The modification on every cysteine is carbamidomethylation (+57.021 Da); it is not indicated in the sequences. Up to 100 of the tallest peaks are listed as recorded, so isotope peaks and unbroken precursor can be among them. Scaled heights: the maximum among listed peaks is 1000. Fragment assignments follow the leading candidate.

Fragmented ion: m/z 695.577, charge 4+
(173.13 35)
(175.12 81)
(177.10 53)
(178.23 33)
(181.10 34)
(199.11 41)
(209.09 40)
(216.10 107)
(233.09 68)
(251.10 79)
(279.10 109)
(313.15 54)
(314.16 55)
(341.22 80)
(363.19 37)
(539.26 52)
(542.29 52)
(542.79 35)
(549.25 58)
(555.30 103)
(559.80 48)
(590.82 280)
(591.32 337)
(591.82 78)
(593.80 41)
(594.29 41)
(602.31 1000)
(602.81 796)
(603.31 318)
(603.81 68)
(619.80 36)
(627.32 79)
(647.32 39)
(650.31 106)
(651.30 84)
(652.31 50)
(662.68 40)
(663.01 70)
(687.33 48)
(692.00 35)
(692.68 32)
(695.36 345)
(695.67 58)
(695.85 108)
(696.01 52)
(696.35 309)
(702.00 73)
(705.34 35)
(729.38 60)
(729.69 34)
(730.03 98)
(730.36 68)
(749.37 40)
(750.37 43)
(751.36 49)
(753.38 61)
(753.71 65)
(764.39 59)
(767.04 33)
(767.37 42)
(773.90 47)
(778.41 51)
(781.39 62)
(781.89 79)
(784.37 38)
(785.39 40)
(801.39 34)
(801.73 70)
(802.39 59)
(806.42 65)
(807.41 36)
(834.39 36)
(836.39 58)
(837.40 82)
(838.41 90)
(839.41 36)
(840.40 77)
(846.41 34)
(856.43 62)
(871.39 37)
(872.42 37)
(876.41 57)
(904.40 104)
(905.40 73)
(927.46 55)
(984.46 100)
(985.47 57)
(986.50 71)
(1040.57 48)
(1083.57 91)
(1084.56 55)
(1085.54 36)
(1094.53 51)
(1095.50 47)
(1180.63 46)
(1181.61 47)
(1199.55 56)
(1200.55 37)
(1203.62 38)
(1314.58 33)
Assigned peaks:
175.12: y1 +R
627.32: y6
314.16: y6^2
785.39: y8 +SA
856.43: y9 +A
927.46: y10 +A
781.39: y16^2
985.47: y19^2 +QS[Phospho]L
209.09: b2 +[Gln->pyro-Glu]-QP
838.41: y9-H2O
839.41: y9-NH3
279.10: b3-NH3
181.10: a2
781.89: y16^2 M+1
Assignment: [Gln->pyro-Glu]-QPSQPTTSQS[Phospho]LGQLQAHAASAPGSNPR [low]; alternatively [Gln->pyro-Glu]-QPSQPTTS[Phospho]QSLGQLQAHAASAPGSNPR [very low]; alternatively [Gln->pyro-Glu]-QPSQPTT[Phospho]SQSLGQLQAHAASAPGSNPR [very low]; alternatively [Gln->pyro-Glu]-QPSQPT[Phospho]TSQSLGQLQAHAASAPGSNPR [very low]
Localization is not certain.

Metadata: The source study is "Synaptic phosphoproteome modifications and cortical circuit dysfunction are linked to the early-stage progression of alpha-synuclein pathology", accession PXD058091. organism=Mus musculus. Sample conditions: strain: C57; material: sensorimotor cortex homogenate; treatment: alpha-synuclein preformed fibrils; time: 3 months post-injection; extract: phosphopeptide enrichment (PolyMAC). The proteins underwent trypsin digestion. Fragmentation was carried out by HCD, with Orbitrap Fusion Lumos as the instrument.